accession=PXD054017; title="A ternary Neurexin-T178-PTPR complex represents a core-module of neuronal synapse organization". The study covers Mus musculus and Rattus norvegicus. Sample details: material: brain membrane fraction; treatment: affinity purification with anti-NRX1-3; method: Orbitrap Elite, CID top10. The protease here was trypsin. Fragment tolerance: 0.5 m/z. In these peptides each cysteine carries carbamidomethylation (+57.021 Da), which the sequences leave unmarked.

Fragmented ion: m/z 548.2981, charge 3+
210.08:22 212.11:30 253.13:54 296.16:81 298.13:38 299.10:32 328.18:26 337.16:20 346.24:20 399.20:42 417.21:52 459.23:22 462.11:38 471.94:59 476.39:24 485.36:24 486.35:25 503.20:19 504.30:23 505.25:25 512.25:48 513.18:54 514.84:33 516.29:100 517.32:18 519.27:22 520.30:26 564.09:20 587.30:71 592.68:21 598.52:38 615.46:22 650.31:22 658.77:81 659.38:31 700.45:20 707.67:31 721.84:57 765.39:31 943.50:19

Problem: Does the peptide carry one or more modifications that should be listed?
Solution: No reportable modification.

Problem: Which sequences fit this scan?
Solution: LSEEVEQKIAGQVGR
Reliability: near certain, 99%

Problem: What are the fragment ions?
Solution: 516.29 -> y(5), 587.30 -> y(6), 721.84 -> y(13)²⁺, 399.20 -> b(7)-H2O²⁺, 765.39 -> y(14)²⁺, 459.23 -> y(4) or b(4), 592.68 -> b(11)²⁺ or y(11)²⁺, 700.45 -> y(7), 943.50 -> b(8), 517.32 -> y(5)+i

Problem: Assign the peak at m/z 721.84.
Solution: The peak at m/z 721.84 belongs to y(13)²⁺, i.e. the last 13 residues (EEVEQKIAGQVGR), charge 2+.